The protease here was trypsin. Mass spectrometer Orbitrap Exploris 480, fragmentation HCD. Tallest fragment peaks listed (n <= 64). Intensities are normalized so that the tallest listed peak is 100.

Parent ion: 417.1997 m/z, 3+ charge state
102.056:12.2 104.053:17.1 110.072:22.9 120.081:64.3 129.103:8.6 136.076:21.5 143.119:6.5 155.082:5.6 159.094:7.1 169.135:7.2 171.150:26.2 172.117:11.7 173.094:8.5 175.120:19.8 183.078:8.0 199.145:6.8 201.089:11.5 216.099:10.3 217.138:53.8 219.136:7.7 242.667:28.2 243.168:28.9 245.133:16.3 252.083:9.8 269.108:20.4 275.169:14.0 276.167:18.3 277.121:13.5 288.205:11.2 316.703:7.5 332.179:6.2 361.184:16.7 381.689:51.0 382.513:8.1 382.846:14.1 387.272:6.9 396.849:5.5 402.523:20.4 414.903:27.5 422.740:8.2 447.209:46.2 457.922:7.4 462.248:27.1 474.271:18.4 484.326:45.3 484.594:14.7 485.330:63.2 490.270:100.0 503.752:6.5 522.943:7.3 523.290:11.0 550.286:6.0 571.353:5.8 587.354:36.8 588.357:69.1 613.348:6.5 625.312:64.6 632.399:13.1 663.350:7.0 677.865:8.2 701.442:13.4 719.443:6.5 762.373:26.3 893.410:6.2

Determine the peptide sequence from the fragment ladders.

Precursor: m/z 417.1997; charge: 3+; neutral mass: 1248.577 Da.

y series, read from the C-terminus, starting from water plus a proton (19.018):
y1 175.120: +156.102 = R
y2 276.167: +101.047 = T
y3 462.248: +186.081 = W
y4 625.312: +163.064 = Y
y5 762.373: +137.061 = H
y6 893.410: +131.037 = M
End of the y ladder to MH+: 356.17 = a gap, left open

The steps fix [356.17 Da]MHYWTR, where a mass stands for residues that they leave open.

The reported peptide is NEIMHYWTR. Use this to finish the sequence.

Gap 356.17 -> NEI (356.170)
Whole peptide: calculated 1248.571 Da, measured 1248.577.

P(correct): 99%
Peak annotations: 175.120 = y1+ | 276.167 = y2+ | 462.248 = y3+ | 625.312 = y4+ | 762.373 = y5+ | 381.689 = y5++ | 893.410 = y6+ | 447.209 = y6++ | 503.752 = y7++ | 216.099 = a2+ | 102.056 = E immonium | 104.053 = M immonium | 110.072 = H immonium | 136.076 = Y immonium | 159.094 = W immonium